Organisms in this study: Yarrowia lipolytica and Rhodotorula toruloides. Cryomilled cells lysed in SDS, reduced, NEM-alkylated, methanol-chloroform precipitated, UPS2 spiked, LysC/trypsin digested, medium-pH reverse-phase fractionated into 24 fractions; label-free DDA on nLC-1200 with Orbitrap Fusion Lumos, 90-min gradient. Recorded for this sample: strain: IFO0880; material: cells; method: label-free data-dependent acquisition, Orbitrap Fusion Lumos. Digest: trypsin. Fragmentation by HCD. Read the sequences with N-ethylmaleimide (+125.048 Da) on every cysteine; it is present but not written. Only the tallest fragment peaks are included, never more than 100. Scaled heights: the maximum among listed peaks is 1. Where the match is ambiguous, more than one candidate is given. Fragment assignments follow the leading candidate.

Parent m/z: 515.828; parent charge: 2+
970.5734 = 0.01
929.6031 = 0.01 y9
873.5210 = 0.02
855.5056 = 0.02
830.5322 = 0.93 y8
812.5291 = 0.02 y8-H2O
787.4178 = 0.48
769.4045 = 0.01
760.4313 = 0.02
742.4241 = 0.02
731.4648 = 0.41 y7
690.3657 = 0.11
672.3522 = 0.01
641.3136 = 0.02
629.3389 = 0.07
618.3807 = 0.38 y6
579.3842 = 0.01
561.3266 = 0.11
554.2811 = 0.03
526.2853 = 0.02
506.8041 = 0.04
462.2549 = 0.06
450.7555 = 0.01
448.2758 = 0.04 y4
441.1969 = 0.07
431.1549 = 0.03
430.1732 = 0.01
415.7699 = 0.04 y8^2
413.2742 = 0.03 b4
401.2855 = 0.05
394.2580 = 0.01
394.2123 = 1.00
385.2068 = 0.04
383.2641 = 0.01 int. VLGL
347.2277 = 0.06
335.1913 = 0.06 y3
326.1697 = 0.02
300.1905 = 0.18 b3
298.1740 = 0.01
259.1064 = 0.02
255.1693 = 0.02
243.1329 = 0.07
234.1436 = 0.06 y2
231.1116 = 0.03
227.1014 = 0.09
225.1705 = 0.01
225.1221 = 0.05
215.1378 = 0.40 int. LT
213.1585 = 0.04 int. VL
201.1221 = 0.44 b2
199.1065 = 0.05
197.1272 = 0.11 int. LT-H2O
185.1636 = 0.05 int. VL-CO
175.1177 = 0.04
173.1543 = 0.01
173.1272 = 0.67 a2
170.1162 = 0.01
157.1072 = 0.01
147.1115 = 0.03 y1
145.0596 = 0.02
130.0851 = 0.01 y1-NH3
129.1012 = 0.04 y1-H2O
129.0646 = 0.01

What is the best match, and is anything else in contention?
* TVVLGLLTSK (0.99)

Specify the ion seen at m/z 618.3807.
m/z 618.3807 represents y6, namely the last 6 residues (GLLTSK), charge 1+.